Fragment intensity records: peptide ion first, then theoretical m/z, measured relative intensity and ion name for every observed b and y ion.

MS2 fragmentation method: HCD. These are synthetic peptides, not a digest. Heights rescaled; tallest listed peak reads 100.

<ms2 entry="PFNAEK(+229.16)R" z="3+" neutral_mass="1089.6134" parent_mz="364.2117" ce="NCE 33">
<MZ>175.119 245.128 266.692 331.213 366.732 423.753 497.288</MZ>
<h>17 3 20 3 6 43 100</h>
<ann>"y1" "b2" "y2(2+)" "y3(2+)" "y4(2+)" "y5(2+)" "y6(2+)"</ann>
</ms2>

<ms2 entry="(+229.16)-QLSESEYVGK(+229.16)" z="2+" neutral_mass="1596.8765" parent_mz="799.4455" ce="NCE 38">
<MZ>358.229 376.276 433.297 471.313 532.366 558.345 687.387 695.429 774.419 824.472 903.462 911.504 1040.546 1066.525 1127.578 1165.594 1222.615 1240.662</MZ>
<h>100 25 72 38 30 21 24 25 13 8 33 16 6 24 17 11 5 13</h>
<ann>"b1" "y1" "y2" "b2" "y3" "b3" "b4" "y4" "b5" "y5" "b6" "y6" "y7" "b7" "y8" "b8" "b9" "y9"</ann>
</ms2>

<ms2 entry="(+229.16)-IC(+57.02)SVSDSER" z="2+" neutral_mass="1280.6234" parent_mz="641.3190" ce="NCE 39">
<MZ>175.119 304.162 343.254 391.194 503.285 590.317 593.253 689.385 692.321 776.417 779.353 891.444 939.384 978.476 1107.519</MZ>
<h>69 5 28 100 15 26 4 17 4 11 9 53 30 10 13</h>
<ann>"y1" "y2" "b1" "y3" "b2" "b3" "y5" "b4" "y6" "b5" "y7" "b6" "y8" "b7" "b8"</ann>
</ms2>

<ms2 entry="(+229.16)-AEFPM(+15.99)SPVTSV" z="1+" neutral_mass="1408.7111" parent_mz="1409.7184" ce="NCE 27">
<MZ>301.207 306.166 430.250 502.287 577.318 589.319 674.371 821.406 833.407 908.439 980.476 1005.491 1104.560 1109.518 1205.607 1292.639</MZ>
<h>9 2 36 18 100 9 11 28 80 67 21 1 33 5 23 19</h>
<ann>"b1" "y3" "b2" "y5" "b3" "y6" "b4" "b5" "y8" "b6" "y9" "b7" "b8" "y10" "b9" "b10"</ann>
</ms2>

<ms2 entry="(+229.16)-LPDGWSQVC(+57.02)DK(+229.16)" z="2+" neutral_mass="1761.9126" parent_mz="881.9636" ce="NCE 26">
<MZ>343.254 376.276 555.334 651.333 710.840 965.492 1208.593 1387.651 1420.673</MZ>
<h>100 60 70 20 50 20 50 30 90</h>
<ann>"b1" "y1" "b3" "y3" "y10(2+)" "y6" "y8" "b10" "y10"</ann>
</ms2>

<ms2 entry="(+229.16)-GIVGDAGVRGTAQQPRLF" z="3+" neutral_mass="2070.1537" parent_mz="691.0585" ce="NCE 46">
<MZ>166.086 279.170 287.192 400.276 435.271 499.344 527.814 532.324 556.366 606.849 642.367 660.383 671.393 700.891 706.396 742.430 770.426 788.441 799.451 859.478 898.520 960.526 1017.548</MZ>
<h>17 7 3 55 5 33 6 35 24 9 16 8 100 20 14 22 5 8 41 15 7 11 23</h>
<ann>"y1" "y2" "b1" "b2" "y3" "b3" "b9(2+)" "y4" "b4" "b11(2+)" "b12(2+)" "y5" "b5" "y13(2+)" "b13(2+)" "b6" "b14(2+)" "y6" "b7" "y7" "b8" "y8" "y9"</ann>
</ms2>

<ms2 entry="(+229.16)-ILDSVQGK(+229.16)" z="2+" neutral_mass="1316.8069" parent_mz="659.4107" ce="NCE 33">
<MZ>343.254 376.276 433.297 456.338 561.356 571.365 658.397 747.456 757.466 862.483 885.524 942.546 975.567</MZ>
<h>64 27 32 27 37 100 24 89 19 36 14 6 53</h>
<ann>"b1" "y1" "y2" "b2" "y3" "b3" "b4" "y5" "b5" "y6" "b6" "b7" "y7"</ann>
</ms2>